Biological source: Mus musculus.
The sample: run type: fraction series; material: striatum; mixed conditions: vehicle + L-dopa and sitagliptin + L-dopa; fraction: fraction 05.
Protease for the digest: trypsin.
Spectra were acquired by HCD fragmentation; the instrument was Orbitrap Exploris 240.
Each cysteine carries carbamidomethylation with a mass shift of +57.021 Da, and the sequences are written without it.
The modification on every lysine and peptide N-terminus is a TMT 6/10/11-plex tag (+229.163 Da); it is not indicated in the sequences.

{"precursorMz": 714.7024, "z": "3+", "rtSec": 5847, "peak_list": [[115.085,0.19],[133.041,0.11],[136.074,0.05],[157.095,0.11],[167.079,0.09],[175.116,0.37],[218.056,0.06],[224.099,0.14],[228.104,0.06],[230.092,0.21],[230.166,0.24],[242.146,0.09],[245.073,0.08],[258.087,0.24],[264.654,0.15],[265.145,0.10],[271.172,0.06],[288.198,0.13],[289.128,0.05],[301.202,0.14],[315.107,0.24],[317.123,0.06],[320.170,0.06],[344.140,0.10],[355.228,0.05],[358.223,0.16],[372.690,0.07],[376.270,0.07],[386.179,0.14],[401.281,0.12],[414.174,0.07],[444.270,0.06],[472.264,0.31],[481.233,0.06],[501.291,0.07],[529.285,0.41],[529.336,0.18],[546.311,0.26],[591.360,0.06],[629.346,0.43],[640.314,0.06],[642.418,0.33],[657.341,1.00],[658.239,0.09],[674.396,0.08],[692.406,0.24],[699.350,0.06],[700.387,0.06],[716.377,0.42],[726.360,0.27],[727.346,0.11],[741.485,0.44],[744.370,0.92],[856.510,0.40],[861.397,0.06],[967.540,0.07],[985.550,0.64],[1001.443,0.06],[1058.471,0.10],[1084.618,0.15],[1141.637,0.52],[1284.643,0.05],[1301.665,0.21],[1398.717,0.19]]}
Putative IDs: {"AGNGQSPCGVEDVLQLLR": "99%"}
Precursor error: -11.6 ppm | Bonds covered: 17 of 17 | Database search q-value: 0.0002 | Species: Mus musculus | Measured neutral mass: 2141.085 Da | Order not fixed by the main ion series: none
Fragment annotation: C(cam) immonium 133.04 | GV internal 157.10 | y1 175.12 | CG internal 218.06 | PC-CO internal 230.09 | tag ion 230.17 | LQ internal 242.15 | ED internal 245.07 | PC internal 258.09 | y2-NH3 271.17 | y2 288.20 | b1 301.20 | PCG internal 315.11 | CGV internal 317.12 | VED internal 344.14 | LQL internal 355.23 | b2 358.22 | y3 401.28 | PCGV internal 414.17 | a3 444.27 | b3 472.26 | a4 501.29 | b4 529.29 | y4 529.34 | a5 629.35 | b5-NH3 640.31 | y5 642.42 | b5 657.34 | PCGVED internal 658.24 | a6 716.38 | b6-H2O 726.36 | b6-NH3 727.35 | y6 741.49 | b6 744.37 | y7 856.51 | y8-H2O 967.54 | y8 985.55 | b8 1001.44 | b9 1058.47 | y9 1084.62 | y10 1141.64 | y11-NH3 1284.64 | y11 1301.67 | y12 1398.72